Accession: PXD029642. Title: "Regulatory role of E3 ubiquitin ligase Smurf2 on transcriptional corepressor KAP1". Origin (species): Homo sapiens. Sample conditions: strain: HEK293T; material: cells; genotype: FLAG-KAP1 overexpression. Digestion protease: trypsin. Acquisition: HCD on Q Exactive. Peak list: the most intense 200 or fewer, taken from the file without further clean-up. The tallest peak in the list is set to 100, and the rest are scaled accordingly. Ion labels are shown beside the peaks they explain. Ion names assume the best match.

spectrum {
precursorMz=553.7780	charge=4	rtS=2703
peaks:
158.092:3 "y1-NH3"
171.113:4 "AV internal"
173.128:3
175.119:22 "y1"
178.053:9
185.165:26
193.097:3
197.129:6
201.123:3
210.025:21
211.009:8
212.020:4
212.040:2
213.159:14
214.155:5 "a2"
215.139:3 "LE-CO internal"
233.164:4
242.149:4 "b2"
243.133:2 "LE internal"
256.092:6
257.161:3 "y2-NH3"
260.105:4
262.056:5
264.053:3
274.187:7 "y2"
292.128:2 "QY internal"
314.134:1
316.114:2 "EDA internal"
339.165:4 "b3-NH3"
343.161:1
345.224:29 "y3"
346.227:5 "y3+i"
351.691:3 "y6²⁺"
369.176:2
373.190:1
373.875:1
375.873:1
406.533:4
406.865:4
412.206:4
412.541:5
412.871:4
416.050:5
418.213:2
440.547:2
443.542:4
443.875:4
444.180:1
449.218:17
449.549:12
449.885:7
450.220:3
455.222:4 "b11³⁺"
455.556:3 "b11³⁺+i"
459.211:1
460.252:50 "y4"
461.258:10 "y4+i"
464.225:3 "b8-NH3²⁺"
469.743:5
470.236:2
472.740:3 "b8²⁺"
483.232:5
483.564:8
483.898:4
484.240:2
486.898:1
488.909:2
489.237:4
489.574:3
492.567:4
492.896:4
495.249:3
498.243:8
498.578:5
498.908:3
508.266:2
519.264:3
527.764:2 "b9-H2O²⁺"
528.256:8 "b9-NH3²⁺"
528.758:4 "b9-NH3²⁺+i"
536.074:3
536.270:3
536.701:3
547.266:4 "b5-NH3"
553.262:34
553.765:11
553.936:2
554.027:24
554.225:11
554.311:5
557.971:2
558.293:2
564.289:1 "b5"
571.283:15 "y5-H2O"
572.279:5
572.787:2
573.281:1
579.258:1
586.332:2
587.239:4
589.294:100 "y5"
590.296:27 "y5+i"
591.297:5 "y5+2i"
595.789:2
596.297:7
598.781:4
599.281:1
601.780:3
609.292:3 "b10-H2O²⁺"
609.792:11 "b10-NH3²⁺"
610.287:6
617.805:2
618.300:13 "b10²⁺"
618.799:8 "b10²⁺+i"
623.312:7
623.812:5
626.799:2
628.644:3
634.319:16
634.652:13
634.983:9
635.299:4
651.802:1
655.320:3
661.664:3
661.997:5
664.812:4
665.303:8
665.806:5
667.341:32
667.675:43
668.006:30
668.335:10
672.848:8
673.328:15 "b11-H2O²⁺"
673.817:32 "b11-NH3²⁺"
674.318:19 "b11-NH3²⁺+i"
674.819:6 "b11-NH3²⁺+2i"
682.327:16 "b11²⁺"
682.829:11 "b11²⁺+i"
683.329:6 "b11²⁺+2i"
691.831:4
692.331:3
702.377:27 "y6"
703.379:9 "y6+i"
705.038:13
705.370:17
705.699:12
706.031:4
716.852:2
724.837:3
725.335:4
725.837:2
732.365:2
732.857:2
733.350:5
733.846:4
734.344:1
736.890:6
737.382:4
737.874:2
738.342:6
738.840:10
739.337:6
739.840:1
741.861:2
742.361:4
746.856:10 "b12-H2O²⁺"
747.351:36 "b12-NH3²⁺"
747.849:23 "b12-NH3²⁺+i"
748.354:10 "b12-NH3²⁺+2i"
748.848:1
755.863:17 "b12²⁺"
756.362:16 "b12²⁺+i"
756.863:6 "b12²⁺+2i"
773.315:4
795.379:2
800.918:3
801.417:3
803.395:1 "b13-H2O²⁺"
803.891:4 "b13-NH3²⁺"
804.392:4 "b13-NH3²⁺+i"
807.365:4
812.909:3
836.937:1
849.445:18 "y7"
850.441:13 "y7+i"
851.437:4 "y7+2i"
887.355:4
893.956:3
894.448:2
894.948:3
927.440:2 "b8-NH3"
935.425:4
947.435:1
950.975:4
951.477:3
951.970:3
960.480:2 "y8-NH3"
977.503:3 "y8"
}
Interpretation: QLNAHKDHQYQFLEDAVR, probability 0.99
Formula: C97H146N30O30 | Error: +0.4 ppm | Intensity explained: 46% | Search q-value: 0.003 | Protein's organism: Homo sapiens | Neutral mass: 2211.083 Da | Peptide ends: one end was not made by the enzyme